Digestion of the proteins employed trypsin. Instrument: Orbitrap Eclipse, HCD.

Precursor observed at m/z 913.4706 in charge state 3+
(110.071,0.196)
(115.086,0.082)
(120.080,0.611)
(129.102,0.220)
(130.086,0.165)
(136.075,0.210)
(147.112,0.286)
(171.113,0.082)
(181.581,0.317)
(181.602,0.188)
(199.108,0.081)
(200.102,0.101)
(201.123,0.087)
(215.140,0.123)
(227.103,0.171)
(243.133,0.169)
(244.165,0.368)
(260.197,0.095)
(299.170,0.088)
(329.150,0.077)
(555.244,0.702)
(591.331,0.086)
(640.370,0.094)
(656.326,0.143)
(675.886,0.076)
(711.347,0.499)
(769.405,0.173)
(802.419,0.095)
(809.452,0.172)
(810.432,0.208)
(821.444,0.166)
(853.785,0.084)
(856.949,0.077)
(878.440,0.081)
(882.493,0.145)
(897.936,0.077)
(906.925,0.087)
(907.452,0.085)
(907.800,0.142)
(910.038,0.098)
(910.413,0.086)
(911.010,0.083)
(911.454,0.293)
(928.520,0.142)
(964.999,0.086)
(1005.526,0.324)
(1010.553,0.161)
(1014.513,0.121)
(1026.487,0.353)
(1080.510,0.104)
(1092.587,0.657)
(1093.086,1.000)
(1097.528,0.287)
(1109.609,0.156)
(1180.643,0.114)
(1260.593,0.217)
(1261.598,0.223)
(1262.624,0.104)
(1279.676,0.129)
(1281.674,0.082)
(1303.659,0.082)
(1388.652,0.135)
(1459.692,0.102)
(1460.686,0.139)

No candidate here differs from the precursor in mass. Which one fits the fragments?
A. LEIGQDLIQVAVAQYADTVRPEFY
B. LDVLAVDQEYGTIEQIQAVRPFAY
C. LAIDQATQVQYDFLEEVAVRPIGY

A, LEIGQDLIQVAVAQYADTVRPEFY. Matched ions (b and y): 17 for A, 1 for B and 0 for C.

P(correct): 99%
Marked peaks: immonium F (120.080), immonium Y (136.075), int IG (171.113), int PE-CO (199.108), int AQ (200.102), int TV (201.123), a2 (215.140), int PE (227.103), b2 (243.133), int IGQ (299.170), y2 (329.150), y4 (555.244), b6 (656.326), y5 (711.347), b7 (769.405), b8 (882.493), precursor-NH3+++ (907.800), y7 (911.454), b9 (1010.553), y8 (1026.487), y9-NH3 (1080.510), b20++ (1092.587), b20++ isotope (1093.086), y9 (1097.528), b10 (1109.609), b11 (1180.643), y10 (1260.593), y10 isotope (1261.598), y11 (1388.652), y12 (1459.692), y12 isotope (1460.686)